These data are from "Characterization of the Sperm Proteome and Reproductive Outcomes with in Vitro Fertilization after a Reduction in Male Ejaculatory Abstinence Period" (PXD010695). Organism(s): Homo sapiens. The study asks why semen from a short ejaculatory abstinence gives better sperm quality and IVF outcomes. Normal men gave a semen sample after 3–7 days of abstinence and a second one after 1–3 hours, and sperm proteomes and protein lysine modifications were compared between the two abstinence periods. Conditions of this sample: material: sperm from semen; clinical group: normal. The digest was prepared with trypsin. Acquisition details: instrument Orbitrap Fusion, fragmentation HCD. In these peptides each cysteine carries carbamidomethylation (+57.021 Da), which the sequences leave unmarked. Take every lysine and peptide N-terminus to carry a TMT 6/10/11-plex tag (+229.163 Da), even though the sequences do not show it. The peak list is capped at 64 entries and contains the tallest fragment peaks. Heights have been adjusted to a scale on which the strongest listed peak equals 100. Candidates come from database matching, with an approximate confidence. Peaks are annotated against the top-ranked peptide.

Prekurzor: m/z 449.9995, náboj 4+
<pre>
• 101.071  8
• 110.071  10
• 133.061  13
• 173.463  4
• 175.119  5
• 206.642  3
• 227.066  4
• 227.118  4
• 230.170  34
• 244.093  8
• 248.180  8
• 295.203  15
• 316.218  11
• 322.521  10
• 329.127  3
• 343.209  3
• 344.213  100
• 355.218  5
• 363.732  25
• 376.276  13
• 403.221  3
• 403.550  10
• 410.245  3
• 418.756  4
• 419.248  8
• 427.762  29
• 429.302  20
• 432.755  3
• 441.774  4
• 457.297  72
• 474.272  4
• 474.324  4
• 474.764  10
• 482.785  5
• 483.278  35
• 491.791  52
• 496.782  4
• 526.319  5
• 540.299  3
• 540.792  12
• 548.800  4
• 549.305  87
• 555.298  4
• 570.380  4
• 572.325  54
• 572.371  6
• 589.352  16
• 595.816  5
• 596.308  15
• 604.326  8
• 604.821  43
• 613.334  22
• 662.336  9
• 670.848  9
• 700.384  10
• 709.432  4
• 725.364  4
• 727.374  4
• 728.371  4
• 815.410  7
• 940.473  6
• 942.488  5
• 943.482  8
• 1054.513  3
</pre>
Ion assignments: immonium Q = 101.071, immonium H = 110.071, whole tag = 230.170, internal N(deam)Q = 244.093, y3++ = 295.203, a1 = 316.218, b1 = 344.213, y4-NH3++ = 355.218, y4++ = 363.732, y1 = 376.276, y5-NH3++ = 419.248, y5++ = 427.762, a2 = 429.302, b2 = 457.297, y6-NH3++ = 483.278, y6++ = 491.791, y7-H2O++ = 540.299, y7-NH3++ = 540.792, y7++ = 549.305, b3-NH3 = 555.298, b3 = 572.325, y3-NH3 = 572.371, y8-H2O++ = 604.326, y8-NH3++ = 604.821, y8++ = 613.334, y9-NH3++ = 662.336, y9++ = 670.848, b4 = 700.384, y4-NH3 = 709.432, b5 = 815.410
Proposed peptide: NLN(deam)QDQQHGRK
Est. probability: 99%
Mods: deamidation on N3 | Mass error: -0.3 ppm | Protein match: Semenogelin-1 (SEMG1, P04279) | Protein positions: 272-282 | Species: Homo sapiens | Observed mass: 1795.969 Da | Order not shown by the fragments: G9-R10